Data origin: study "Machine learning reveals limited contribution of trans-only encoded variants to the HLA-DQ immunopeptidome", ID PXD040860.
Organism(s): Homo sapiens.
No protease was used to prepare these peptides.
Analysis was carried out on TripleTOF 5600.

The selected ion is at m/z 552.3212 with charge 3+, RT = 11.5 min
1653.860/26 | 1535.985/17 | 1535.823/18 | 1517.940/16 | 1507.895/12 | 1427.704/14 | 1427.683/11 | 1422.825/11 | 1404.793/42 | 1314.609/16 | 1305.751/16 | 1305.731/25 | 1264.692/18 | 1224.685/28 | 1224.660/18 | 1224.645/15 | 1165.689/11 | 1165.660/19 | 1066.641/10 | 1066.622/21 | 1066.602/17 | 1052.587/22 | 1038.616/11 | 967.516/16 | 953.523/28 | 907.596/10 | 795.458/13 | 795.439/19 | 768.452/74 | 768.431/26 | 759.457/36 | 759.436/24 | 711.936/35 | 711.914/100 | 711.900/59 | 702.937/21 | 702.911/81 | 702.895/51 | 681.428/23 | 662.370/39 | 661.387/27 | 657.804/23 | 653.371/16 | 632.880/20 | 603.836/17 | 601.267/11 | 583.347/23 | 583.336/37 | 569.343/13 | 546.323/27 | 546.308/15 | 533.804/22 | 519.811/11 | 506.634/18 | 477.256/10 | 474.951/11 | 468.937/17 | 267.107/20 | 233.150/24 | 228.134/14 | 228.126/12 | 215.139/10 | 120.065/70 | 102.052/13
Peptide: LPGRENKTAVVVGTIT 99%
Mods: none
Calculated mass: 1653.9414 Da
Precursor mass error: +0.2 ppm
Explained intensity: 42%
Bond coverage: 9 of 15
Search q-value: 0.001
Protein match: Large ribosomal subunit protein eL18 (RPL18, Q07020)
Residues: 72-87
Species: Homo sapiens
Order not shown by the fragments: L1-K7
Ions assigned: 768.452: b15²⁺, 120.065: y1, 711.900: b14²⁺, 702.895: b14-H2O²⁺, 1404.793: b14-H2O, 583.336: b11²⁺, 759.457: y8, 661.387: b13²⁺, 546.323: precursor-H2O³⁺, 233.150: y2, 759.436: b15-H2O²⁺, 533.804: b10²⁺, 632.880: b12²⁺, 1165.660: b11, 795.439: b7, 1264.692: b12, 1066.602: b10, 967.516: b9, 102.052: y1-H2O, 1422.825: b14, 1038.616: a10, 215.139: y2-H2O